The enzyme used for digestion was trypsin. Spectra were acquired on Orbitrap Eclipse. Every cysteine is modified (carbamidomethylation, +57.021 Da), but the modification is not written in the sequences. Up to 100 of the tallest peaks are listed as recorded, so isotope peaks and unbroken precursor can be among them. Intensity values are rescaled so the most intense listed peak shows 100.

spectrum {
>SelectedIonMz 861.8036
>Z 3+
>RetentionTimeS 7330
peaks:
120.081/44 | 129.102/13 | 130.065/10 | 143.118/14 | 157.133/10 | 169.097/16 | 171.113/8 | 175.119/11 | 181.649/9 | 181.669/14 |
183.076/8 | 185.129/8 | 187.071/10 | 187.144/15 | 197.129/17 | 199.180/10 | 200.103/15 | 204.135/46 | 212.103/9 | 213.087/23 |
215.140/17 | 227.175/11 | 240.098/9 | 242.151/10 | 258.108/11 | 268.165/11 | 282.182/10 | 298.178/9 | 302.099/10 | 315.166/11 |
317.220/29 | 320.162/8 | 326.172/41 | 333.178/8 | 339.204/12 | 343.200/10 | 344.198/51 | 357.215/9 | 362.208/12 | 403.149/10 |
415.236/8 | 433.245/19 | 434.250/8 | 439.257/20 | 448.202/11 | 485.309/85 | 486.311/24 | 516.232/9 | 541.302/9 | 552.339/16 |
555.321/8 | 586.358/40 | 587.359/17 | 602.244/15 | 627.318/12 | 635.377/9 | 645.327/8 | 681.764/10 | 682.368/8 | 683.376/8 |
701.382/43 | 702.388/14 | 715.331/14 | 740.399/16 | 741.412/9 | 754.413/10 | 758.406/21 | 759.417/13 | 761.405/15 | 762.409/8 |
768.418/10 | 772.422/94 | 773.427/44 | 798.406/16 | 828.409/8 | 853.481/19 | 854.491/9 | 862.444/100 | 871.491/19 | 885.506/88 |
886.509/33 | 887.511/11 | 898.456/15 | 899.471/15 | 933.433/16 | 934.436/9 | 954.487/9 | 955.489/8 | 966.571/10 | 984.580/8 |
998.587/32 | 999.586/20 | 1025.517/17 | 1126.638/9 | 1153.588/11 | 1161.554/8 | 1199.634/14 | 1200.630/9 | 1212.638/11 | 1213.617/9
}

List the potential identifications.
LTFAPDILLTDGEAQLLADTPALGK
Chance of being right: 0.99

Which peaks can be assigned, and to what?
120.081  Imm-F
129.102  y1-H2O
143.118  int LG-CO
157.133  int LA-CO
169.097  int AP
171.113  int LG
185.129  int LA
187.071  int GE
187.144  a2
197.129  b2-H2O
199.180  int IL-CO
200.103  int AQ
204.135  y2
213.087  int PD
215.140  b2
227.175  int IL
240.098  int GEA-H2O
242.151  int QL
258.108  int GEA
282.182  int PAL
302.099  int DGE
317.220  y3
320.162  int TFA
326.172  int PDI
339.204  int PALG
344.198  b3-H2O
362.208  b3
403.149  int TDGE
415.236  b4-H2O
433.245  b4
434.250  b4+i
439.257  int PDIL
485.309  y5
486.311  y5+i
552.339  int PDILL
555.321  y11-NH3²⁺
586.358  y6
587.359  y6+i
627.318  b6-H2O
645.327  b6
683.376  y7-H2O
701.382  y7
702.388  y7+i
740.399  b7-H2O
754.413  y8-H2O
758.406  b7
772.422  y8
773.427  y8+i
853.481  b8-H2O
854.491  b8-H2O+i
871.491  b8
885.506  y9
886.509  y9+i
887.511  y9+2i
966.571  b9-H2O
984.580  b9
998.587  y10
999.586  y10+i
1126.638  y11

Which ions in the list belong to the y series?
y2, y3, y5, y6, y7, y8, y9, y10 and y11.

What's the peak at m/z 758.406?
It is b7 at m/z 758.406: the first 7 residues (LTFAPDI), charge 1+.

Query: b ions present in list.
b2, b3, b4, b6, b7, b8 and b9.